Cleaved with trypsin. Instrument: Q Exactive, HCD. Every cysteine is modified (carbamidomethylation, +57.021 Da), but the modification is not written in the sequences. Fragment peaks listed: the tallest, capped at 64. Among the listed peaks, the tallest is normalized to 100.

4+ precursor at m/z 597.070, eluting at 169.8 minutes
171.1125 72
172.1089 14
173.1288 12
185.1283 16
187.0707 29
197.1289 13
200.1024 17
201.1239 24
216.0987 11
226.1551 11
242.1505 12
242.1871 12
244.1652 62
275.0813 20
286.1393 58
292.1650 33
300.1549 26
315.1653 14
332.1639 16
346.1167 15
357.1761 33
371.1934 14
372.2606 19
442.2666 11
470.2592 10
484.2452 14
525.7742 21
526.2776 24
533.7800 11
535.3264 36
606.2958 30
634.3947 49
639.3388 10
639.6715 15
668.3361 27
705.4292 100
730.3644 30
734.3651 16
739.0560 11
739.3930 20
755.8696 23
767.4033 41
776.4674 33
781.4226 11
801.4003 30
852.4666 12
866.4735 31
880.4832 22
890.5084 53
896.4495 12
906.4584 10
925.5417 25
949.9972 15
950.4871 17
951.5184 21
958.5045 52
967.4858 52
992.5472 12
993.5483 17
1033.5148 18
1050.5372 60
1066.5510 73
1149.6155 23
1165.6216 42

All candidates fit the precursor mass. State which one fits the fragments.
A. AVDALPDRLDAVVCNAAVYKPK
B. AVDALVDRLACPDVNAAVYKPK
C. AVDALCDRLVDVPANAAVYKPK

A: AVDALPDRLDAVVCNAAVYKPK. b and y ions matched to peaks: 21 for A, 14 for B and 14 for C.

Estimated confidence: high
Fragment matches:
- 171.1125: b2
- 185.1283: int(AL)
- 187.0707: int(DA)
- 226.1551: y2-H2O
- 242.1505: int(AAV)
- 244.1652: y2
- 275.0813: int(CN)
- 286.1393: b3
- 292.1650: int(YK)
- 300.1549: int(DAL)
- 346.1167: int(CNA)
- 357.1761: b4
- 372.2606: y3
- 442.2666: a5
- 470.2592: b5
- 525.7742: y9++
- 526.2776: y9++ iso1
- 533.7800: b10++
- 535.3264: y4
- 634.3947: y5
- 639.3388: y17+++
- 639.6715: y17+++ iso1
- 668.3361: int(PDRLDA)
- 705.4292: y6
- 739.0560: y20+++
- 739.3930: y20+++ iso1
- 776.4674: y7
- 852.4666: y15++
- 890.5084: y8
- 949.9972: y17-NH3++
- 951.5184: b9
- 958.5045: y17++
- 1033.5148: y9-NH3
- 1050.5372: y9
- 1066.5510: b10
- 1149.6155: y10